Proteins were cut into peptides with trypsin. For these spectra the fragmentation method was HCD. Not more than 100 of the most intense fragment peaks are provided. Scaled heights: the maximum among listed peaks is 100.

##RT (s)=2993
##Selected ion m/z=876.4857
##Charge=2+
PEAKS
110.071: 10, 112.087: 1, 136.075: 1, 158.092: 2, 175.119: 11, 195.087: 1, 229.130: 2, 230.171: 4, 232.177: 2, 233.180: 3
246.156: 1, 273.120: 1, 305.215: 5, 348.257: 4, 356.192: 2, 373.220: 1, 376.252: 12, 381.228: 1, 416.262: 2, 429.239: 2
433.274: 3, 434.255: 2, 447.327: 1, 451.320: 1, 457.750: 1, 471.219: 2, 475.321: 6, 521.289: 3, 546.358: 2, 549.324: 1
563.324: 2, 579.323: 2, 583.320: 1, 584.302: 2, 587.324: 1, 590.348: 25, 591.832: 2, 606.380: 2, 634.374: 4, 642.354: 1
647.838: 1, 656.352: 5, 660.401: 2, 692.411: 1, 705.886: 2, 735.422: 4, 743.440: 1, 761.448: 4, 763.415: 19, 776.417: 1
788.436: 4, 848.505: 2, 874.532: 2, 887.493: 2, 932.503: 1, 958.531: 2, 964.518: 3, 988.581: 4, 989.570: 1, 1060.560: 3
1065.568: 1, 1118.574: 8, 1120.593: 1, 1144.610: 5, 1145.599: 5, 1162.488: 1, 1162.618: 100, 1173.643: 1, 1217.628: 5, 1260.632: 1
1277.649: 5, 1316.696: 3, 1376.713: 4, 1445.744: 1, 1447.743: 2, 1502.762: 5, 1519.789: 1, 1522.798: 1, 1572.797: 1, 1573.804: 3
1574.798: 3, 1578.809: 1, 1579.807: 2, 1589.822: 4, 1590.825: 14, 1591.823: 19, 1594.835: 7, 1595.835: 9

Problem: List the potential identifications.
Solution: (+304.21)-AVDPTSGQLYGLAR
Estimated confidence: very high

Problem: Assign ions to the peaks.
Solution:
* 175.119 = y1+
* 246.156 = y2+
* 416.262 = y4+
* 579.323 = y5+
* 692.411 = y6+
* 964.518 = y9+
* 1065.568 = y10+
* 1162.618 = y11+
* 1277.649 = y12+
* 1376.713 = y13+
* 376.252 = b1+
* 475.321 = b2+
* 590.348 = b3+
* 932.503 = b7+
* 1060.560 = b8+
* 1173.643 = b9+
* 158.092 = y1-NH3+
* 229.130 = y2-NH3+
* 1144.610 = y11-H2O+
* 1145.599 = y11-NH3+
* 1260.632 = y12-NH3+
* 348.257 = a1+
* 447.327 = a2+
* 273.120 = internal SGQ
* 471.219 = internal PTSGQ
* 584.302 = internal PTSGQL
* 112.087 = imm(R-NH3)
* 136.075 = imm(Y)
* 305.215 = whole tag

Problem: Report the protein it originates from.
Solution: Nuclear pore membrane glycoprotein 210 (NUP210, Q8TEM1), residues 1259 to 1272.

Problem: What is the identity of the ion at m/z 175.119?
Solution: Peak at m/z 175.119, assigned y1+: the last residue (R), charge 1+.

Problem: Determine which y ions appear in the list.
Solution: y1, y2, y4, y5, y6, y9, y10, y11, y12 and y13.

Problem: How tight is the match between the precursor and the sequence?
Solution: The m/z should be 876.4842 in theory, so the error is +1.7 ppm.